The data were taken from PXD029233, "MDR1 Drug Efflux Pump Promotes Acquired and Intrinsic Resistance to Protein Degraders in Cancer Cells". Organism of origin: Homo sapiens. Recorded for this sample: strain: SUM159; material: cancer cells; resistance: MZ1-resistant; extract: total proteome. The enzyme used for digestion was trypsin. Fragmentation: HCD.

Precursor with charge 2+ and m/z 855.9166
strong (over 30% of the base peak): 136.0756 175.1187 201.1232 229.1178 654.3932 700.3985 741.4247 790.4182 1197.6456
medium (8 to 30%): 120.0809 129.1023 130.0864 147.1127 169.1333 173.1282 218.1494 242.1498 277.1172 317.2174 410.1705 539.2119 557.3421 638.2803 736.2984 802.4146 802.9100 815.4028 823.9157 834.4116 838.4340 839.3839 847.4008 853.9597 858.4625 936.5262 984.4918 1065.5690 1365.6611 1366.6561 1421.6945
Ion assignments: 175.12 y1+, 700.40 y6+, 936.53 y8+, 1065.57 y9+, 1421.69 b12+, 823.92 parent-CH4SO++, 847.40 parent-NH3++
Putative IDs:
#1 [Carbamyl]-NM[Oxidation]QNVEHVPLSLDR (prob. 35%)
Precursor neutral mass: 1709.819 Da